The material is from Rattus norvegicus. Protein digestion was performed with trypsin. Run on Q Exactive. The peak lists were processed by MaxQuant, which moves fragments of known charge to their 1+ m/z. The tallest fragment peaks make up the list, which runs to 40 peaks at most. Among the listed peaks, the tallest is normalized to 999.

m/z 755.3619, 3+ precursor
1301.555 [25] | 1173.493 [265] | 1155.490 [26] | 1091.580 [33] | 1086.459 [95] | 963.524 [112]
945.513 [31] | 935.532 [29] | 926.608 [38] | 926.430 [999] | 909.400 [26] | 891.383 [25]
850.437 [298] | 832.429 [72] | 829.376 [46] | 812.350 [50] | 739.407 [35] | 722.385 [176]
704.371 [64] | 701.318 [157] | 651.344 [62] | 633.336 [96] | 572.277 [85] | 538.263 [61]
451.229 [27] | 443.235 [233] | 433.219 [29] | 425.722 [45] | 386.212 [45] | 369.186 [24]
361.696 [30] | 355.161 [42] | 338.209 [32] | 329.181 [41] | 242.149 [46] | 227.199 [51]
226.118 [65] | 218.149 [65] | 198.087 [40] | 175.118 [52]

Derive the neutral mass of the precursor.
2263.064 Da, from (m/z − 1.00728) × 3.

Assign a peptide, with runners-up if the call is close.
ELAHSLAQLQSC[Carbamidomethyl]PQEEGPGGR
Est. probability: 0.99

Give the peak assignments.
175.118 = y1+, 226.118 = b4++, 242.149 = internal QL, 329.181 = internal LQS, 355.161 = internal PQE, 361.696 = b7++, 369.186 = y4-NH3+, 386.212 = y4+, 425.722 = b8++, 433.219 = b4-H2O+, 443.235 = y5+, 451.229 = b4+, 538.263 = b5+, 572.277 = y6+, 633.336 = b6-H2O+, 651.344 = b6+, 701.318 = y7+, 704.371 = b7-H2O+, 722.385 = b7+, 812.350 = y8-NH3+, 829.376 = y8+, 832.429 = b8-H2O+, 850.437 = b8+, 909.400 = y9-NH3+, 926.430 = y9+, 935.532 = a9+, 945.513 = b9-H2O+, 963.524 = b9+, 1086.459 = y10+, 1091.580 = b10+, 1155.490 = y11-H2O+, 1173.493 = y11+, 1301.555 = y12+

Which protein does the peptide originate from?
RCG35999, isoform CRA_b (Smtn, A6IKC2), residues 398 to 418.